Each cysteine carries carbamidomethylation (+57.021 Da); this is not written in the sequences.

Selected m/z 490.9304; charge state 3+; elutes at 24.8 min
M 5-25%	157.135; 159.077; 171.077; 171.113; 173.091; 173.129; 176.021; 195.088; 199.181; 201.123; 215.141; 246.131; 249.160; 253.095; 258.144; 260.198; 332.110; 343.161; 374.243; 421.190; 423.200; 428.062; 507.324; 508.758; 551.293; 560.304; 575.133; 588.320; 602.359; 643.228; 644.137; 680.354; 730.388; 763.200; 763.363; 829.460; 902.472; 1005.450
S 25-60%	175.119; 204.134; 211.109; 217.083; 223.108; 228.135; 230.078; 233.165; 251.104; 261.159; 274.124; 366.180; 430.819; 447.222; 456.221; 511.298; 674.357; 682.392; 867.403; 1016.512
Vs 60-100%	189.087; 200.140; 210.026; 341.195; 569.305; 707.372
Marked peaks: 200.140 = a2, 211.109 = b2-17, 228.135 = b2, 260.198 = y2, 343.161 = int(IND), 374.243 = y3, 508.758 = y8(2+), 511.298 = y4, 551.293 = b5-18, 569.305 = b5, 674.357 = y5, 902.472 = y7, 1016.512 = y8
Call: VQNINDLYHNIK, 99%
Modifications: none; Calculated monoisotopic mass: 1469.7627 Da; Precursor error: +4.5 ppm; Share of listed intensity explained: 23%; Cleavages seen: 7 of 11; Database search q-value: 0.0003; Precursor neutral mass: 1469.769 Da

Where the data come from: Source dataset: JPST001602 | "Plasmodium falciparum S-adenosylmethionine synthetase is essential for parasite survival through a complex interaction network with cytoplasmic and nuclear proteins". Sample details: organism: Plasmodium falciparum; strain: NF54; extract: streptavidin pull-down of biotinylated proteins; method: nanoLC-MS/MS Orbitrap Exploris 480 DDA positive mode. The protease here was trypsin. Fragmented by HCD.